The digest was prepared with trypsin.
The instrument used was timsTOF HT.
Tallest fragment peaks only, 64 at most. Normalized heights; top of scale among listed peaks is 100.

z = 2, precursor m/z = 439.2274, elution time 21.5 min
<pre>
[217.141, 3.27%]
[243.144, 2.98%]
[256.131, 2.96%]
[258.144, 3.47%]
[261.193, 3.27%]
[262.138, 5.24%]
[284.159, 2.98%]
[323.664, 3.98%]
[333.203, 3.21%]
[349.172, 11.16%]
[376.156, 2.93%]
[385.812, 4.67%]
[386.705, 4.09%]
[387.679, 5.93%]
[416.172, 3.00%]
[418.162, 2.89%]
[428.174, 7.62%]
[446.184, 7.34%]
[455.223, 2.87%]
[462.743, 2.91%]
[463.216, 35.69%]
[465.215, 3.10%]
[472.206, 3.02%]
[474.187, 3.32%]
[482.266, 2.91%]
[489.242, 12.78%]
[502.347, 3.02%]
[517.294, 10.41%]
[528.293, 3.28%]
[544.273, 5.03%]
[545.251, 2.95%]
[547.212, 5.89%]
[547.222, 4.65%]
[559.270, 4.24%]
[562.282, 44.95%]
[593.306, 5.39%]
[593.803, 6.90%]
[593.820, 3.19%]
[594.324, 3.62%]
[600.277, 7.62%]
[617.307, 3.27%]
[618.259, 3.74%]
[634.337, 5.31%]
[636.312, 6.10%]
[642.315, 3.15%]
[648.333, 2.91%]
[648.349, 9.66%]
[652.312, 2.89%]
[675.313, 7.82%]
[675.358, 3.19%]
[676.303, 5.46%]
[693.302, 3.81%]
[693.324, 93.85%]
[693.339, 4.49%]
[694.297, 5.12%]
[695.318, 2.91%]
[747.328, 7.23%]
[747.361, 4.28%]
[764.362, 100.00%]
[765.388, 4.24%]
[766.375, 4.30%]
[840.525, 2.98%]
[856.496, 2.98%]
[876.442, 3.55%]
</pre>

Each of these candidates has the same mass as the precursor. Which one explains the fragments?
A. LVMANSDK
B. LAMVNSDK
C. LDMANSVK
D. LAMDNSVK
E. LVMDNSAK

LAMVNSDK, candidate B.

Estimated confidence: confident, 99%
Peaks accounted for:
262.14 → y2
349.17 → y3
446.18 → y4-NH3
463.22 → y4
544.27 → y5-H2O
545.25 → y5-NH3
562.28 → y5
675.31 → y6-H2O
676.30 → y6-NH3
693.32 → y6
747.33 → y7-NH3
764.36 → y7